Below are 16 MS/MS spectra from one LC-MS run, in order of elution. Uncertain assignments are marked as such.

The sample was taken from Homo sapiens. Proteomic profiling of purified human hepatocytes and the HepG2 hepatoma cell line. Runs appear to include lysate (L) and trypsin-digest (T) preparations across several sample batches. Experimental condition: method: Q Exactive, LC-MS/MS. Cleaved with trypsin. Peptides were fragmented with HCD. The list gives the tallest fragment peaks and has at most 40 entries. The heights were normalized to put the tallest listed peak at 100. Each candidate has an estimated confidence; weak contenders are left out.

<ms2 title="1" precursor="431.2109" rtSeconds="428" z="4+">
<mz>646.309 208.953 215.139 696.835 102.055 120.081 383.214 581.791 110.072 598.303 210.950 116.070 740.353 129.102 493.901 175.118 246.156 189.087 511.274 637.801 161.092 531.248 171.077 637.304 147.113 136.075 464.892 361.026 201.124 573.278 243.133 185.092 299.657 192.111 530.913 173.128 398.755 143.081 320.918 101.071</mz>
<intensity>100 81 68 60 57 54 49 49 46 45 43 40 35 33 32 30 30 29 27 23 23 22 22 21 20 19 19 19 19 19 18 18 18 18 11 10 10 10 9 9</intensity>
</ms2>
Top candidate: LESTESRSSFSQHAR (confidence 99%)
Peak identities: Imm-Q = 101.071; Imm-E = 102.055; Imm-H = 110.072; Imm-F = 120.081; int ST-28 = 161.092; int ST-18 = 171.077; y1 = 175.118; int ST = 189.087; y3^2+ = 192.111; a2 = 215.139; b2 = 243.133; y2 = 246.156; y5^2+ = 299.657; y3 = 383.214; y12^3+ = 464.892; y13^3+ = 493.901; y4 = 511.274; y10-17^2+ = 573.278; y10^2+ = 581.791; y5 = 598.303; y11-18^2+ = 637.304; y11-17^2+ = 637.801; y11^2+ = 646.309; y12^2+ = 696.835; y13^2+ = 740.353

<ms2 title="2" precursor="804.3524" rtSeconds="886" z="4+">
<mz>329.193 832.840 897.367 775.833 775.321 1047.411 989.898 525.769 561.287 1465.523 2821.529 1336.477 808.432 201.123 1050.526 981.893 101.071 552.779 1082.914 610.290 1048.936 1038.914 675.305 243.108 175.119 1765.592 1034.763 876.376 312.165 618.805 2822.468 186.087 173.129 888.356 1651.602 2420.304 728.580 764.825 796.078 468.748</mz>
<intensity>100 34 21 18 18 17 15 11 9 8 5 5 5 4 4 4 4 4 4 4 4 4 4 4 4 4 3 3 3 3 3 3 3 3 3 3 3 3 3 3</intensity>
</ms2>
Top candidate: LSLQHTQQNADGQEDGESERN(deam)SNSSGDPGR (confidence 85%); alternatively LSLQHTQQNADGQEDGESERNSN(deam)SSGDPGR (confidence 5%)
The doubt is over which residue is modified.
Peak identities under the best match: Imm-Q = 101.071; a2 = 173.129; y1 = 175.119; int NA = 186.087; b2 = 201.123; int QN = 243.108; y3-17 = 312.165; y3 = 329.193; b8^2+ = 468.748; b9^2+ = 525.769; b10-17^2+ = 552.779; b10^2+ = 561.287; b11-17^2+ = 610.290; b11^2+ = 618.805; y7 = 675.305; y15^2+ = 775.321; b7 = 808.432; y16^2+ = 832.840; y9 = 876.376; y17-18^2+ = 888.356; y17^2+ = 897.367; y19^2+ = 989.898; y20-17^2+ = 1038.914; y20^2+ = 1047.411; b9 = 1050.526

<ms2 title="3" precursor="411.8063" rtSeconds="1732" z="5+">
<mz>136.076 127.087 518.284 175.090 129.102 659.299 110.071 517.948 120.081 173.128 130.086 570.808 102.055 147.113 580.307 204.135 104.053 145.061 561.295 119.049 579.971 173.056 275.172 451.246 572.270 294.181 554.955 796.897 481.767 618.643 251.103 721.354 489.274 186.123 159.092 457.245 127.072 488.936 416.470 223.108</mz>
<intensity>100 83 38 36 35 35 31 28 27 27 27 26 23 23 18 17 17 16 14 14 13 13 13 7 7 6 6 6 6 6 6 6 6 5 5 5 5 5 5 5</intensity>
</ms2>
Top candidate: AMN(deam)GESLDGRQIRVDHAGK (confidence 80%); alternatively AMNGESLDGRQ(deam)IRVDHAGK (confidence 10%)
The doubt is over which residue is modified.
Peak identities under the best match: Imm-E = 102.055; Imm-M = 104.053; Imm-H = 110.071; y1-18 = 129.102; y1-17 = 130.086; y1 = 147.113; a2 = 175.090; y2-18 = 186.123; y2 = 204.135; y3 = 275.172; y12^3+ = 451.246; y13^3+ = 488.936; y13^3+ isotope = 489.274; y14^3+ = 517.948; y14^3+ isotope = 518.284; y16^3+ = 579.971; y16^3+ isotope = 580.307

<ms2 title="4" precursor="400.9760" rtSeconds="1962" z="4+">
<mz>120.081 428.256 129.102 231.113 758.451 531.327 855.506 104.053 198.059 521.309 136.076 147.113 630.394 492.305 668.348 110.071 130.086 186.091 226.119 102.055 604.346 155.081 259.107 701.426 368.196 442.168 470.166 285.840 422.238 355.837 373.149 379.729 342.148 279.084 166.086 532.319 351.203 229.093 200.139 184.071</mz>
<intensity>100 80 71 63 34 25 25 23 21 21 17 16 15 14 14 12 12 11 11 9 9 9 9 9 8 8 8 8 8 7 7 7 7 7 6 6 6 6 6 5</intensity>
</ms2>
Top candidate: EFNNIKPGAVERVK (confidence 99%)
Peak identities: a1 = 102.055; Imm-F = 120.081; y1-18 = 129.102; y1-17 = 130.086; y1 = 147.113; int PG = 155.081; int PGA = 226.119; int NN = 229.093; b2-18 = 259.107; y8^3+ = 285.840; b3-18 = 373.149; y7^2+ = 379.729; y8^2+ = 428.256; y9^2+ = 492.305; y4 = 531.327; y5 = 630.394; y6 = 701.426; y7 = 758.451; y8 = 855.506

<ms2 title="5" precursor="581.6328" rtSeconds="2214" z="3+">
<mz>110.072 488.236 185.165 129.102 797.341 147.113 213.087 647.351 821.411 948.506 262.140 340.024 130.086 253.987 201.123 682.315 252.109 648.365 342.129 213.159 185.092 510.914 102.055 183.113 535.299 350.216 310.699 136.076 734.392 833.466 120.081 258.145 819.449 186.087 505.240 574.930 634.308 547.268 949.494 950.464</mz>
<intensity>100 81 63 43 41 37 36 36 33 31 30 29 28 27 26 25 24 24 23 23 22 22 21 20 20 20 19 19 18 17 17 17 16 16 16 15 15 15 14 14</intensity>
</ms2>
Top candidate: LVHNALANLDGHPEDK (confidence 99%)
Peak identities: Imm-E = 102.055; Imm-H = 110.072; y1-18 = 129.102; y1-17 = 130.086; y1 = 147.113; a2 = 185.165; int NA = 186.087; b2 = 213.159; int HN = 252.109; y2 = 262.140; int PED = 342.129; b3 = 350.216; y4 = 488.236; y14^3+ = 510.914; b5 = 535.299; y6 = 682.315; y7 = 797.341; b8 = 833.466

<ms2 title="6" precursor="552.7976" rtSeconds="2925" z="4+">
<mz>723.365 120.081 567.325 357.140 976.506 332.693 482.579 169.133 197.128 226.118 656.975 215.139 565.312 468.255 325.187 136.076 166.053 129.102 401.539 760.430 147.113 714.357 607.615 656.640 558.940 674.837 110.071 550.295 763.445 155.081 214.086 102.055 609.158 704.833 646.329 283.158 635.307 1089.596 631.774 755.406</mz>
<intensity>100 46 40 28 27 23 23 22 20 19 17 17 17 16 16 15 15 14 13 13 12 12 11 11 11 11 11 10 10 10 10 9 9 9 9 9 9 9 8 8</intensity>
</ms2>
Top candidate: NKPQVPVPGSDISETQVERK (confidence 99%)
Peak identities: Imm-E = 102.055; y1-18 = 129.102; y1 = 147.113; int PG = 155.081; int VP-28 = 169.133; int VP = 197.128; b2-17 = 226.118; int PQV = 325.187; b6^2+ = 332.693; int PGSD = 357.140; b4 = 468.255; y13^3+ = 482.579; b5-17 = 550.295; b5 = 567.325; y11^2+ = 646.329; y12^2+ = 674.837; y13-18^2+ = 714.357; y13^2+ = 723.365; y6 = 760.430; b7 = 763.445; y8 = 976.506; y9 = 1089.596

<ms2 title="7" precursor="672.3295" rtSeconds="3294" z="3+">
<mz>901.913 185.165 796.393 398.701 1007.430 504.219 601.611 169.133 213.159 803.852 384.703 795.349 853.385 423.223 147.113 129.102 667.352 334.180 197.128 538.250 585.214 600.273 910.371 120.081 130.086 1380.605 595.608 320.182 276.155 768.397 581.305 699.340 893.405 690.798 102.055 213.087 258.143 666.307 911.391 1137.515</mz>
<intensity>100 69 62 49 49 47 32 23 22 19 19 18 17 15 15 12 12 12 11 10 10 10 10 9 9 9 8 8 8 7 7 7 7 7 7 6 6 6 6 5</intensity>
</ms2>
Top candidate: LVPVERNAEPDEQDFEK (confidence 99%)
Peak identities: Imm-E = 102.055; Imm-F = 120.081; y1-18 = 129.102; y1-17 = 130.086; y1 = 147.113; int VP-28 = 169.133; a2 = 185.165; int VP = 197.128; int PD = 213.087; b2 = 213.159; y2-18 = 258.143; y2 = 276.155; y3 = 423.223; y8^2+ = 504.219; y4 = 538.250; int PDEQD = 585.214; y15^3+ = 601.611; y5 = 666.307; int PVERNA = 667.352; y6 = 795.349; y13^2+ = 803.852; y14^2+ = 853.385; y15-17^2+ = 893.405; y15^2+ = 901.913; y7 = 910.371; y8 = 1007.430

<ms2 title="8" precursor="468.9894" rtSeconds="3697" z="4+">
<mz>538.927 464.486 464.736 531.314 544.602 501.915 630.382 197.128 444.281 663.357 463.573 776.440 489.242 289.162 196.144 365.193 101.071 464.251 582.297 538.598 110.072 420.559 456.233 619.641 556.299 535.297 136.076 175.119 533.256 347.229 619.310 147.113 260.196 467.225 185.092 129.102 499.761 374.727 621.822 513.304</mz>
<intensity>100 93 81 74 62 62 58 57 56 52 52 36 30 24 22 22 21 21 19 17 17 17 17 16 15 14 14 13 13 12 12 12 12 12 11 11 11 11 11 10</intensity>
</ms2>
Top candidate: QLQDEMLRRVDAENR (confidence 99%)
Peak identities: a1 = 101.071; y1 = 175.119; y2 = 289.162; y10^3+ = 420.559; y11^3+ = 463.573; precursor-18^4+ = 464.486; precursor-17^4+ = 464.736; b4-18 = 467.225; y4 = 489.242; y8-17^2+ = 499.761; y12^3+ = 501.915; y13^3+ = 544.602; y9-17^2+ = 556.299; y14^3+ = 582.297; y10-17^2+ = 621.822

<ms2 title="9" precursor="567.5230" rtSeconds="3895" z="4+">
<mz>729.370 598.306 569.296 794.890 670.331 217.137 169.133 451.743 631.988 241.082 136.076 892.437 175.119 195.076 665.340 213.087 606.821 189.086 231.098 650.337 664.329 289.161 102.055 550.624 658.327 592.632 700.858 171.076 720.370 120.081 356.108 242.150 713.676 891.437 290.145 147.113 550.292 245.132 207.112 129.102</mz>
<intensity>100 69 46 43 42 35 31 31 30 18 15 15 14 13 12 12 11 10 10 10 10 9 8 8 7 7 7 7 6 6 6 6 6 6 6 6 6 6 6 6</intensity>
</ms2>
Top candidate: EEDTSGYRAQIDNLTRENR (confidence 99%)
Peak identities: a1 = 102.055; Imm-Y = 136.076; int TS-18 = 171.076; y1 = 175.119; int TS = 189.086; a2 = 231.098; b2-18 = 241.082; int QI = 242.150; y2 = 289.161; b3-18 = 356.108; y7^2+ = 451.743; y13^3+ = 550.292; y13^3+ isotope = 550.624; y14^3+ = 569.296; y15^3+ = 598.306; y16^3+ = 631.988; y5-17 = 658.327; y11^2+ = 665.340; y17^3+ = 670.331

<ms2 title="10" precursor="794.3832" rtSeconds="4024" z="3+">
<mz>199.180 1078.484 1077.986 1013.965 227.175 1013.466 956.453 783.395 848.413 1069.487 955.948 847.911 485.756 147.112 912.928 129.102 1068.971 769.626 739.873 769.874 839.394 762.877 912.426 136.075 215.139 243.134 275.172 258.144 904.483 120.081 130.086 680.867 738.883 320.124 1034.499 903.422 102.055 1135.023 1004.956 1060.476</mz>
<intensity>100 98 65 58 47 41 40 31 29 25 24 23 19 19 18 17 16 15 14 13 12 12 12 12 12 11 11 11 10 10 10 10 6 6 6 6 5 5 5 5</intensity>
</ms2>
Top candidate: LLEDSEESSEETVSRAGSSLQK (confidence 90%)
Peak identities: Imm-E = 102.055; y1-18 = 129.102; y1-17 = 130.086; y1 = 147.112; a2 = 199.180; int LE-28 = 215.139; b2 = 227.175; int LE = 243.134; y2-17 = 258.144; y2 = 275.172; y14^2+ = 739.873; y15^2+ = 783.395; y16-17^2+ = 839.394; y16^2+ = 847.911; y16^2+ isotope = 848.413; y17-18^2+ = 903.422; y17^2+ = 912.426; y17^2+ isotope = 912.928; y18^2+ = 955.948; y18^2+ isotope = 956.453; y19-17^2+ = 1004.956; y19^2+ = 1013.466; y19^2+ isotope = 1013.965; y20-18^2+ = 1068.971; y20^2+ = 1077.986; y20^2+ isotope = 1078.484

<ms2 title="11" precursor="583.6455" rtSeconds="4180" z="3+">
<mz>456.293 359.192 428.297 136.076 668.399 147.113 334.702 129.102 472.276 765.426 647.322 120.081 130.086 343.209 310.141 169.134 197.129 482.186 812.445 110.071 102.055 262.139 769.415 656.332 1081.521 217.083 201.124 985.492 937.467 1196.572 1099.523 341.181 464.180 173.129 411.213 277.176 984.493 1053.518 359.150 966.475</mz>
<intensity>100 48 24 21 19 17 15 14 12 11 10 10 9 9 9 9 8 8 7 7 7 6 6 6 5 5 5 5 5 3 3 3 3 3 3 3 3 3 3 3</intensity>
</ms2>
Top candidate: RSVLPPDGN(deam)GSPVLPDK (confidence 99%)
Peak identities: y1-18 = 129.102; y1-17 = 130.086; y1 = 147.113; int PV-28 = 169.134; int PV = 197.129; y2 = 262.139; b5^2+ = 277.176; int PPD = 310.141; y6^2+ = 334.702; y3-18 = 341.181; b3 = 343.209; y3 = 359.192; a4 = 428.297; b4 = 456.293; y4 = 472.276; int PPDGN(deam) = 482.186; y13^2+ = 647.322; y6 = 668.399; b7 = 765.426; y8 = 812.445; b9 = 937.467; y10-18 = 966.475; y10 = 984.493; b11 = 1081.521; y11 = 1099.523; y12 = 1196.572

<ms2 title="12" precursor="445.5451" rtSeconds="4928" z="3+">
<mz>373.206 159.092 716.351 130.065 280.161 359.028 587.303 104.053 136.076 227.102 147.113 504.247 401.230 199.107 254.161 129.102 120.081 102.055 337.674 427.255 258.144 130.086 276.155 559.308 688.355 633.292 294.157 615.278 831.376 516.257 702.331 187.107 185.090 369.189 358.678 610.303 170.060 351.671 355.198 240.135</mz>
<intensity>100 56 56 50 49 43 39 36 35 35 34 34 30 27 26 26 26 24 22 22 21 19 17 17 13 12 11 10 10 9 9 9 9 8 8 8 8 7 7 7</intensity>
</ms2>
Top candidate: DPRFWEMPEK (confidence 99%)
Peak identities: Imm-E = 102.055; Imm-M = 104.053; Imm-F = 120.081; y1-18 = 129.102; y1-17 = 130.086; y1 = 147.113; Imm-W = 159.092; a2 = 185.090; y3^2+ = 187.107; int PE-28 = 199.107; int PE = 227.102; int PR = 254.161; y2-18 = 258.144; y2 = 276.155; b5^2+ = 351.671; y3-18 = 355.198; b3 = 369.189; y3 = 373.206; int PRF = 401.230; y4 = 504.247; b4 = 516.257; y9^2+ = 610.303; y5-18 = 615.278; y5 = 633.292; b5 = 702.331; int PRFWE = 716.351; b6 = 831.376

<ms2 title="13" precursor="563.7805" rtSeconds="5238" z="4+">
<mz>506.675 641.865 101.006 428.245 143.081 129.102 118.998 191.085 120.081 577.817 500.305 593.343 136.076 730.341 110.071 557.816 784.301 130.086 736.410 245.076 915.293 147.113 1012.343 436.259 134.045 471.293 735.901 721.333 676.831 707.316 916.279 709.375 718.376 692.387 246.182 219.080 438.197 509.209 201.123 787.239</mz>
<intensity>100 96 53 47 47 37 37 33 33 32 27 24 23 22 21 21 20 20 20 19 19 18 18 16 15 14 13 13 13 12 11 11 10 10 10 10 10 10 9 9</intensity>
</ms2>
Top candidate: SMDEFTASTPADLGEAGRLRK (confidence 90%)
Peak identities: Imm-F = 120.081; y1-18 = 129.102; y1-17 = 130.086; y1 = 147.113; a2 = 191.085; b2 = 219.080; y12^3+ = 428.245; y9^2+ = 500.305; y10^2+ = 557.816; y11^2+ = 593.343; y12^2+ = 641.865; y13^2+ = 692.387; y14^2+ = 735.901; y14^2+ isotope = 736.410

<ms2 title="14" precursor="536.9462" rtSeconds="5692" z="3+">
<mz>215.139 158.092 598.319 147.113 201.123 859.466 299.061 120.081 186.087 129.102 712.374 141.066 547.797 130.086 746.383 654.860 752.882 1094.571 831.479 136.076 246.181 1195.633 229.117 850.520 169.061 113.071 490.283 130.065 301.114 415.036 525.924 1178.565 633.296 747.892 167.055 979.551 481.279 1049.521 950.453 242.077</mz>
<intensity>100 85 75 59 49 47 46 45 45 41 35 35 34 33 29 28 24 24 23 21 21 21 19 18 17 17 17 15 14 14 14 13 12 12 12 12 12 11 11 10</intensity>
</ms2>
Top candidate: NADLTDETSRLFVK (confidence 99%)
Peak identities: Imm-F = 120.081; y1-18 = 129.102; y1-17 = 130.086; y1 = 147.113; a2 = 158.092; b2-17 = 169.061; b2 = 186.087; int DL-28 = 201.123; int LT = 215.139; int DL = 229.117; y2 = 246.181; b3 = 301.114; y8-18^2+ = 481.279; y8^2+ = 490.283; y9^2+ = 547.797; y10^2+ = 598.319; y11^2+ = 654.860; y12^2+ = 712.374; y13^2+ = 747.892; y7 = 850.520; y8 = 979.551; y9 = 1094.571; y10 = 1195.633

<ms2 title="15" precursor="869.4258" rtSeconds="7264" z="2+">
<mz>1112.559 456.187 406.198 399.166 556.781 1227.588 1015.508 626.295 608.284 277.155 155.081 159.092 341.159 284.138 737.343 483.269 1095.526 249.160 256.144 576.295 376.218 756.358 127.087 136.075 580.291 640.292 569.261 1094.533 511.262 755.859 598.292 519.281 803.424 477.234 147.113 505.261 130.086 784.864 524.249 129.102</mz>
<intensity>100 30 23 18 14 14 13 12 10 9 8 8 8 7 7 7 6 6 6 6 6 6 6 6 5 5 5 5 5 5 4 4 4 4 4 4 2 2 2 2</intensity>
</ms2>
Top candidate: GLGPWDPPDNLAETQK (confidence 99%)
Peak identities: int GP-28 = 127.087; y1-18 = 129.102; y1-17 = 130.086; y1 = 147.113; int GP = 155.081; Imm-W = 159.092; int PW-28 = 256.144; int PW = 284.138; int GPW = 341.159; y3 = 376.218; int PWD = 399.166; int GPWD = 456.187; a5 = 483.269; y4 = 505.261; b5 = 511.262; y10^2+ = 556.781; y5 = 576.295; b6-18 = 608.284; b6 = 626.295; int PDNLAE = 640.292; y13^2+ = 755.859; y13^2+ isotope = 756.358; y7 = 803.424; y9 = 1015.508; y10-18 = 1094.533; y10-17 = 1095.526; y10 = 1112.559; y11 = 1227.588

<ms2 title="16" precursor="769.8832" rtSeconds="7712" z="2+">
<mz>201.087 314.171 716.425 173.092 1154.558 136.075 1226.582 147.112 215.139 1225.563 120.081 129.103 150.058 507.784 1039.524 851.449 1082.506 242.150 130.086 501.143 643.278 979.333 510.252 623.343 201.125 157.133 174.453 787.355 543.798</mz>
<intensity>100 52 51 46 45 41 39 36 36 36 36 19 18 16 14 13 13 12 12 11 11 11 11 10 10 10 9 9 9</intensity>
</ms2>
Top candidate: AELAN(deam)STEVLESFK (confidence 99%)
Peak identities: Imm-F = 120.081; y1-18 = 129.103; y1-17 = 130.086; y1 = 147.112; a2 = 173.092; b2 = 201.087; b3 = 314.171; y4 = 510.252; y5 = 623.343; y7 = 851.449; y9 = 1039.524; y10 = 1154.558